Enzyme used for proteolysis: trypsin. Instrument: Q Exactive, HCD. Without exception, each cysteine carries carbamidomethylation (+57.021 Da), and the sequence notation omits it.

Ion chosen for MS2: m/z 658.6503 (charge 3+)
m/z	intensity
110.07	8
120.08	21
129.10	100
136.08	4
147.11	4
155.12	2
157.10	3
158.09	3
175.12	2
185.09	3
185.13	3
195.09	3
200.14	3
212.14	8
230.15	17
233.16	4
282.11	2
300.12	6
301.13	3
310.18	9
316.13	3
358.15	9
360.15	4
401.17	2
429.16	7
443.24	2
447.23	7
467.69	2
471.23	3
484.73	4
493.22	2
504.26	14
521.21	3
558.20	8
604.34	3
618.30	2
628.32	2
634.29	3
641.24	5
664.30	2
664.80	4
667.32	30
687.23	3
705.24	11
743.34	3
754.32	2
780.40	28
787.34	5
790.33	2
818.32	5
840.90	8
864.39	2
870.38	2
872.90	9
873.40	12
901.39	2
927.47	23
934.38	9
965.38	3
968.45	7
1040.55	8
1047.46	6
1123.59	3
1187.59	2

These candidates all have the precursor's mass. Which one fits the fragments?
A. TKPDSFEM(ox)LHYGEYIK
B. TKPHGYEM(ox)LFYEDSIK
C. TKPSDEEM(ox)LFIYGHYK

Answer: C
b and y ions with a match: 3 for A, 3 for B and 15 for C.

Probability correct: 99%
Fragment ions:
147.11 → y1
310.18 → y2
447.23 → y3
504.26 → y4
667.32 → y5
780.40 → y6
927.47 → y7
1040.55 → y8
1187.59 → y9
872.90 → y14 2+
230.15 → b2
787.34 → b7
934.38 → b8
467.69 → b8 2+
1047.46 → b9
129.10 → y1-H2O
1123.59 → y9-CH4SO
840.90 → y14-CH4SO 2+
212.14 → b2-H2O
870.38 → b8-CH4SO
157.10 → internal-PS-CO
185.09 → internal-PS
195.09 → internal-GH
282.11 → internal-PSD-H2O
300.12 → internal-PSD
301.13 → internal-HY
358.15 → internal-YGH
429.16 → internal-PSDE
471.23 → internal-IYGH
521.21 → internal-YGHY
558.20 → internal-PSDEE
705.24 → internal-PSDEEM(ox)
110.07 → imm. H
120.08 → imm. F
136.08 → imm. Y
873.40 → y14 2+ isotope